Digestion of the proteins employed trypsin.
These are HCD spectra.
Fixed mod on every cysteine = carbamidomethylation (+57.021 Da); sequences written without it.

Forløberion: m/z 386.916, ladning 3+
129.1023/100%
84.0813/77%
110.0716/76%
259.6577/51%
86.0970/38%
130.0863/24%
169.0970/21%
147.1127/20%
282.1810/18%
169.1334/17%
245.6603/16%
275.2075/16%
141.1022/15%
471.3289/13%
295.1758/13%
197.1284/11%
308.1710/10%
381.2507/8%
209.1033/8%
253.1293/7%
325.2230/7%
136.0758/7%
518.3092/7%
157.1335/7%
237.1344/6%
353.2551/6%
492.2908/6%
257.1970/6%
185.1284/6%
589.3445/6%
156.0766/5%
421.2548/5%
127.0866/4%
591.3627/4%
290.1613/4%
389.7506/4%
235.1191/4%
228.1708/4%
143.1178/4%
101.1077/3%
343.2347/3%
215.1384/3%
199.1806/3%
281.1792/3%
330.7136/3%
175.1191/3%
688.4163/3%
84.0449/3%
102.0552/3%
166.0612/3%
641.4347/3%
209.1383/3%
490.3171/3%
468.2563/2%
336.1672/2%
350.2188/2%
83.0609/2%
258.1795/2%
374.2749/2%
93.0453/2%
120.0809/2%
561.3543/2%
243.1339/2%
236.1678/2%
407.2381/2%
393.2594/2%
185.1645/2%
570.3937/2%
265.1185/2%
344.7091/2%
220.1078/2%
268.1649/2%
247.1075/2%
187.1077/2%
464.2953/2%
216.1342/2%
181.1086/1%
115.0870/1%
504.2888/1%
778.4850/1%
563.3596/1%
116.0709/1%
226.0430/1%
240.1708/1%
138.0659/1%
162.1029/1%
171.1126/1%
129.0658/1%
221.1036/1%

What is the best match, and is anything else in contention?
PAIVHAVPVKK
ID confidence: very high
Other possibilities: nothing close

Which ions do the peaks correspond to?
147.1127 y1, 275.2075 y2, 374.2749 y3, 471.3289 y4, 236.1678 y4++, 570.3937 y5, 641.4347 y6, 778.4850 y7, 389.7506 y7++, 169.0970 b2, 282.1810 b3, 381.2507 b4, 518.3092 b5, 259.6577 b5++, 589.3445 b6, 295.1758 b6++, 688.4163 b7, 344.7091 b7++, 129.1023 y1-H2O, 130.0863 y1-NH3, 257.1970 y2-H2O, 258.1795 y2-NH3, 141.1022 a2, 353.2551 a4, 490.3171 a5, 561.3543 a6, 143.1178 internal-AV-CO, 157.1335 internal-AI-CO, 169.1334 internal-VP-CO, 171.1126 internal-AV, 181.1086 internal-HA-CO, 185.1284 internal-AI, 197.1284 internal-VP, 209.1033 internal-HA, 209.1383 internal-VH-CO, 228.1708 internal-VK, 237.1344 internal-VH, 268.1649 internal-AVP, 308.1710 internal-VHA, 325.2230 internal-PVK, 350.2188 internal-IVH, 407.2381 internal-VHAV, 421.2548 internal-AIVH, 84.0813 imm(K-NH3), 86.0970 imm(L/I), 101.1077 imm(K), 110.0716 imm(H)

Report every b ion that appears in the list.
b2, b3, b4, b5, b6 and b7.